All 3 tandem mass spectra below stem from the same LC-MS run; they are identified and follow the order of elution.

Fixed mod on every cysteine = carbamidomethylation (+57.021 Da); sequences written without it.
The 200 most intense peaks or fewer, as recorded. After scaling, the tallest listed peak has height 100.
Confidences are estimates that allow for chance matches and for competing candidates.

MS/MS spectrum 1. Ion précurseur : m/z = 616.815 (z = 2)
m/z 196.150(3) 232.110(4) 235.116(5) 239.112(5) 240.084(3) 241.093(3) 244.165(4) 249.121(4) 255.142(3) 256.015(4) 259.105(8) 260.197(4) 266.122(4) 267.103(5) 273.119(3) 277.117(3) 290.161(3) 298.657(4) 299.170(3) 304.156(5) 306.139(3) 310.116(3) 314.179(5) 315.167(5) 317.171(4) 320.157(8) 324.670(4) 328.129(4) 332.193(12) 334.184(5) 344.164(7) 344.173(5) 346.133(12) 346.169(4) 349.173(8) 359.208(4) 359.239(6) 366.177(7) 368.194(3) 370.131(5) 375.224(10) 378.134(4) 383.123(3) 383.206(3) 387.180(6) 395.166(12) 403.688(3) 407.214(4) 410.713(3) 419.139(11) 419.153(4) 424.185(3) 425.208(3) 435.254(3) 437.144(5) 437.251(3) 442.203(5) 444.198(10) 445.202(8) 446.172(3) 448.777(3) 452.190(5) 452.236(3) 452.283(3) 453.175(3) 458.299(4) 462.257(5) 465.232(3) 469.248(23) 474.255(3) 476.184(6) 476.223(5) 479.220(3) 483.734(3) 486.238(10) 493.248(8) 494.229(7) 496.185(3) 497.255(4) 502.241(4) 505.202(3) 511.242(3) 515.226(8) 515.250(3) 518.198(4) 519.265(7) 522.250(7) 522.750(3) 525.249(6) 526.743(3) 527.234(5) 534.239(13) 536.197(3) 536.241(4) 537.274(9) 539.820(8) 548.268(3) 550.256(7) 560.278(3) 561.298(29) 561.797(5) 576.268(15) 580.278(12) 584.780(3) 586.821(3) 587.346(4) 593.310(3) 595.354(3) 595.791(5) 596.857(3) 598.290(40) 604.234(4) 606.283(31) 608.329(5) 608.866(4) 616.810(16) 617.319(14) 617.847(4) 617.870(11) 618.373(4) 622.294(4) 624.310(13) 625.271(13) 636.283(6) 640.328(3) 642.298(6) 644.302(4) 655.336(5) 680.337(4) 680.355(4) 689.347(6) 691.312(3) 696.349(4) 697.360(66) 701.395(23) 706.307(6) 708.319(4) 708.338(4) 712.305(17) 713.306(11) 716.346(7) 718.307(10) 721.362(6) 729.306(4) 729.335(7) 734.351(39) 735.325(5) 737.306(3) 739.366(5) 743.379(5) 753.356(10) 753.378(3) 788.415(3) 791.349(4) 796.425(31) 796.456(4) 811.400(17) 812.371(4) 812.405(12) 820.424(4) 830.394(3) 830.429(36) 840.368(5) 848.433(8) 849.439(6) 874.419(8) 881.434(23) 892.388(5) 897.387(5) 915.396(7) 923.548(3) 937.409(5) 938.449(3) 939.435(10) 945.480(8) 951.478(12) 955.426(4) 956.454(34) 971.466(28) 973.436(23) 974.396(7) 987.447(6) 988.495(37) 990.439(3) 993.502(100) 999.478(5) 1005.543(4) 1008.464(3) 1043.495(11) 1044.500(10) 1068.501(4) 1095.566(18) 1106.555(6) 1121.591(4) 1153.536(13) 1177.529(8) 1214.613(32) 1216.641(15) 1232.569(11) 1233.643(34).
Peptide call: HTLANSFSDIK
How sure: 90%
Competing matches: none in contention
Monoisotopic mass: 1231.6197 Da
Fragment matches:
* 239.112 = b2
* 260.197 = y2
* 334.184 = b3-H2O
* 375.224 = y3
* 462.257 = y4
* 519.265 = b5-H2O
* 537.274 = b5
* 624.310 = b6
* 696.349 = y6
* 753.356 = b7-H2O
* 881.434 = y8
* 955.426 = b9-H2O
* 973.436 = b9
* 1068.501 = b10-H2O
* 1095.566 = y10

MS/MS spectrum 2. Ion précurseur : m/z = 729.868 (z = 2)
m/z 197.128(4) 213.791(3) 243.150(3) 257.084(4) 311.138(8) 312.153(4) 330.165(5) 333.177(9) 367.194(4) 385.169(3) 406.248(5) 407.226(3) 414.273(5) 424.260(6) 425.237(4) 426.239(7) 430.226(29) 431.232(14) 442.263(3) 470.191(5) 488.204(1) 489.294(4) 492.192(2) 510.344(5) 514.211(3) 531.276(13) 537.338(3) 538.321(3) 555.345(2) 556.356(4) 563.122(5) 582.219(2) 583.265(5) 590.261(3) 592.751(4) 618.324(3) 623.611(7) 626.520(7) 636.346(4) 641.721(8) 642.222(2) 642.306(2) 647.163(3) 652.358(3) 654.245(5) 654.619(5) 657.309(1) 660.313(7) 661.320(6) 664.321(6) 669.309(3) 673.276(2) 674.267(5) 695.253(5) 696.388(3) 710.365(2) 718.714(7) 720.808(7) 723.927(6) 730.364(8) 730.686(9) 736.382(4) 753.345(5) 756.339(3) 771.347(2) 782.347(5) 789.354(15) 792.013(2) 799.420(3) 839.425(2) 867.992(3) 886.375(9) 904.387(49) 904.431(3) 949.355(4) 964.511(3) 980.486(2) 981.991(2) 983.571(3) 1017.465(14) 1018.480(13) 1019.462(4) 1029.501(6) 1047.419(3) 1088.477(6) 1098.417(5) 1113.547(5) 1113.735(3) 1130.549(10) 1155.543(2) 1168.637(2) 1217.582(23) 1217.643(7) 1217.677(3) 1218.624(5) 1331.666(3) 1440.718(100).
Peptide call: QISLIDEETPEGK
How sure: 99%
Competing matches: none in contention
Monoisotopic mass: 1457.7250 Da
Fragment matches:
* 312.153 = b3-NH3
* 333.177 = y3
* 385.169 = int. TPEG
* 425.237 = b4-NH3
* 430.226 = y4
* 431.232 = y4 M+1
* 442.263 = b4
* 531.276 = y5
* 537.338 = b5-H2O
* 538.321 = b5-NH3
* 555.345 = b5
* 642.306 = y6-H2O
* 652.358 = b6-H2O
* 660.313 = y6
* 661.320 = y6 M+1
* 771.347 = y7-H2O
* 789.354 = y7
* 799.420 = b7
* 886.375 = y8-H2O
* 904.387 = y8
* 1017.465 = y9
* 1029.501 = b9
* 1130.549 = y10
* 1217.582 = y11

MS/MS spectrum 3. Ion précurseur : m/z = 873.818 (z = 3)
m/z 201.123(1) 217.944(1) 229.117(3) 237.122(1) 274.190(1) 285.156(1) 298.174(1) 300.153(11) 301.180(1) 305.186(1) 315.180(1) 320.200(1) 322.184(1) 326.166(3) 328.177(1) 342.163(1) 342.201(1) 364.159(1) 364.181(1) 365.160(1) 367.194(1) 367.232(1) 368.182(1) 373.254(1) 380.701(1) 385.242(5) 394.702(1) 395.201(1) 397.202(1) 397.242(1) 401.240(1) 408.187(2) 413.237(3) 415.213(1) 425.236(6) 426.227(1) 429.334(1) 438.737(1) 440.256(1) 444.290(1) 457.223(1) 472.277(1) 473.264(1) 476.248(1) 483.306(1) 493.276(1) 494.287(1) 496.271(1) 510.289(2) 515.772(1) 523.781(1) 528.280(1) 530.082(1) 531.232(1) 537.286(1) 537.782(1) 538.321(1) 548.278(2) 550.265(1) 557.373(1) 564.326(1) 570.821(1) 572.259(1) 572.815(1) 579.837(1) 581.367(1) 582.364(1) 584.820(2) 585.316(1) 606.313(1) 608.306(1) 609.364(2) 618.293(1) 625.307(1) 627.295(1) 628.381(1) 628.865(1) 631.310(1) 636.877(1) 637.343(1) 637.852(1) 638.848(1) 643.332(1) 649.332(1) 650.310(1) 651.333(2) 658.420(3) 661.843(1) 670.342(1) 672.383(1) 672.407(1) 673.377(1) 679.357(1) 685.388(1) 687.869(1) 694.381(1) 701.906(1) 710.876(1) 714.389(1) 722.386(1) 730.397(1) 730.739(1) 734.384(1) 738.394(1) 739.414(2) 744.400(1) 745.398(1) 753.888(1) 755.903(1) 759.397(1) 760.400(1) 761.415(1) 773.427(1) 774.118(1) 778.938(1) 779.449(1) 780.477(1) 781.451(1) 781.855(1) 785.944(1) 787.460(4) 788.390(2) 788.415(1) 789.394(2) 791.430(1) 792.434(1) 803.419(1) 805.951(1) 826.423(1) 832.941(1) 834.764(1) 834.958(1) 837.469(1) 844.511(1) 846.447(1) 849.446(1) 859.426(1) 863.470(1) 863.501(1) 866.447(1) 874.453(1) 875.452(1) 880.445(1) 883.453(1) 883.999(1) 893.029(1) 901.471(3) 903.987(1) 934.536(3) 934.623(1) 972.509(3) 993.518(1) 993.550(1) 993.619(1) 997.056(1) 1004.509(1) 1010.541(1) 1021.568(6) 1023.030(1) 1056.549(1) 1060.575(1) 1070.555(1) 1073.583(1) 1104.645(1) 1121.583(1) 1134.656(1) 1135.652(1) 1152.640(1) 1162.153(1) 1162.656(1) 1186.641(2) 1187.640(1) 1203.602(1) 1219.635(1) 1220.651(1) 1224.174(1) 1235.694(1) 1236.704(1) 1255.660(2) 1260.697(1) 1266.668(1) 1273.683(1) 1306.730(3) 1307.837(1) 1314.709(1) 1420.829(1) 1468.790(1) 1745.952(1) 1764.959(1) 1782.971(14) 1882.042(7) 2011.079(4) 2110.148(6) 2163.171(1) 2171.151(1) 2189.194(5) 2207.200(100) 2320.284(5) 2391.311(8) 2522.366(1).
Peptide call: VEALPVEVPEHIATLSFETLAVVR
How sure: 99%
Competing matches: none in contention
Monoisotopic mass: 2618.4320 Da
Fragment matches:
* 201.123 = a2
* 229.117 = b2
* 274.190 = y2
* 300.153 = b3
* 322.184 = int. HIA
* 364.159 = int. PEH
* 373.254 = y3
* 385.242 = a4
* 413.237 = b4
* 425.236 = int. PVEV
* 444.290 = y4
* 510.289 = b5
* 548.278 = int. PEHIA
* 557.373 = y5
* 581.367 = a6
* 609.364 = b6
* 649.332 = int. PEHIAT
* 651.333 = int. PVEVPE
* 658.420 = y6
* 701.906 = y13-NH3²⁺
* 734.384 = b14-H2O²⁺
* 738.394 = b7
* 778.938 = y14²⁺
* 787.460 = y7
* 834.958 = y15-NH3²⁺
* 837.469 = b8
* 934.536 = b9
* 972.509 = b18-H2O²⁺
* 997.056 = y18-H2O²⁺
* 1021.568 = y9
* 1023.030 = b19-H2O²⁺
* 1134.656 = y10
* 1135.652 = y10 M+1
* 1235.694 = y11
* 1236.704 = y11 M+1
* 1260.697 = y23²⁺
* 1306.730 = y12
* 1764.959 = y16-H2O
* 1782.971 = y16
* 1882.042 = y17
* 2011.079 = y18
* 2110.148 = y19
* 2189.194 = y20-H2O
* 2207.200 = y20
* 2320.284 = y21
* 2391.311 = y22

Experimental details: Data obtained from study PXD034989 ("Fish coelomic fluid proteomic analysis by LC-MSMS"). Whole fluids stacked on NuPAGE gel and in-gel trypsin digested; HPLC fractions digested in solution. nanoLC on Aurora C18 column with 120 min (fluids) or 40 min (fractions) gradient, timsTOF Pro PASEF DDA. Protease used: trypsin. Spectra were acquired on timsTOF Pro.